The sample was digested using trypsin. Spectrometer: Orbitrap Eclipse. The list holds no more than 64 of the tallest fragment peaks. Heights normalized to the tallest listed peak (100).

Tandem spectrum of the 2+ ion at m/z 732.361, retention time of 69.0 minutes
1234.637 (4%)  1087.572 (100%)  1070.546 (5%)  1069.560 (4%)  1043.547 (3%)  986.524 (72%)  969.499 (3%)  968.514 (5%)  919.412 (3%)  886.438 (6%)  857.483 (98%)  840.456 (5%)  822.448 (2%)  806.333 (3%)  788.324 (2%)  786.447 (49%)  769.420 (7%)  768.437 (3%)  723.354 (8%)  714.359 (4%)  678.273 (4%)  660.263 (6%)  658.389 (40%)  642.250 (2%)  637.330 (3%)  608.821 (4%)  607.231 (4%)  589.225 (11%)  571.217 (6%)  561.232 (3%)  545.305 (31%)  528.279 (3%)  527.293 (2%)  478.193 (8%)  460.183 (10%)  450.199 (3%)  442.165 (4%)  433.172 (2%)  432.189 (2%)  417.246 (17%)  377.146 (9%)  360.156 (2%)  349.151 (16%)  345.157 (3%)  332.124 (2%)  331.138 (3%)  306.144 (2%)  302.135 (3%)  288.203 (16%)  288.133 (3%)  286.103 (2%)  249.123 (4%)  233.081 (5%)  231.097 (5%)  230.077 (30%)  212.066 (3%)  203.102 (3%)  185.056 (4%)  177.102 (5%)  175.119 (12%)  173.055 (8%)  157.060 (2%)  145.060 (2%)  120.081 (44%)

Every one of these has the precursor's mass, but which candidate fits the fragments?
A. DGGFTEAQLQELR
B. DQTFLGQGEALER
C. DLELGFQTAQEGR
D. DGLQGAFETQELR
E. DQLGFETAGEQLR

Answer: A

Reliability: 99%
Explained peaks: imm F (120.081); a2 (145.060); b2 (173.055); y1 (175.119); TE-28 internal (203.102); b3-18 (212.066); b3 (230.077); TE internal (231.097); FT internal (249.123); GFT-18 internal (288.133); y2 (288.203); TEA internal (302.135); GFT internal (306.144); a4 (349.151); b4 (377.146); y3 (417.246); a5 (450.199); b5-18 (460.183); b5 (478.193); y4-18 (527.293); y4-17 (528.279); y4 (545.305); b6-18 (589.225); b6 (607.231); y10-18^2 (608.821); y11-18^2 (637.330); y5 (658.389); b7-18 (660.263); b7 (678.273); parent-18^2 (723.354); y6-18 (768.437); y6-17 (769.420); y6 (786.447); b8-18 (788.324); b8 (806.333); y7-17 (840.456); y7 (857.483); b9 (919.412); y8-18 (968.514); y8-17 (969.499); y8 (986.524); y9-18 (1069.560); y9-17 (1070.546); y9 (1087.572); y10 (1234.637)